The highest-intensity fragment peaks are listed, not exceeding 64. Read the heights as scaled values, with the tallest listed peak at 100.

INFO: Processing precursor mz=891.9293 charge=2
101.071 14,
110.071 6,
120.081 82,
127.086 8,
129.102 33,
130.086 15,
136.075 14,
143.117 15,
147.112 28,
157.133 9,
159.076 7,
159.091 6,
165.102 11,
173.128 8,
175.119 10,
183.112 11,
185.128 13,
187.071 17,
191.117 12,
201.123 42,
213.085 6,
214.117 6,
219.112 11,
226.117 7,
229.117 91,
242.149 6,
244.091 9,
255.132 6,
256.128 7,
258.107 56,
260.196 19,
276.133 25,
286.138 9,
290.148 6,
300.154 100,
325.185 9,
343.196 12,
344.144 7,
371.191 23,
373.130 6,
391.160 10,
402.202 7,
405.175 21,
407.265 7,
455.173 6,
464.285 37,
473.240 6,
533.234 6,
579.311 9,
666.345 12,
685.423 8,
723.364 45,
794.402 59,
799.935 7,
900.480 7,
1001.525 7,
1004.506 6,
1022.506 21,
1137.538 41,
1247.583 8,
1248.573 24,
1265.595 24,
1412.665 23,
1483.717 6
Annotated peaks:
101.071 imm Q
120.081 imm F
129.102 y1-H2O
130.086 y1-NH3
147.112 y1
159.076 int DA-CO
187.071 int DA
191.117 int AF-CO
201.123 a2
219.112 int AF
229.117 b2
244.091 int QD
258.107 int DAA
260.196 y2
276.133 int FQ
290.148 int AAF
300.154 b3
343.196 a4
344.144 int DEV
371.191 b4
391.160 int FQD
405.175 int DAAF
407.265 y3
464.285 y4
579.311 y5
666.345 y6
723.364 y7
794.402 y8
1004.506 y10-H2O
1022.506 y10
1137.538 y11
1247.583 y12-H2O
1248.573 y12-NH3
1265.595 y12
1412.665 y13
Interpretation: IDAAFQDEVAGSDGFLK - 0.99
Modifications: none | Calculated monoisotopic mass: 1781.8472 Da | Explained intensity: 80% | Bonds covered: 14 of 16 | Observed mass: 1781.844 Da | Order not shown by the fragments: I1-D2, E8-V9

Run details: Protein cleavage by trypsin. Run on Q Exactive HF, fragmented with HCD.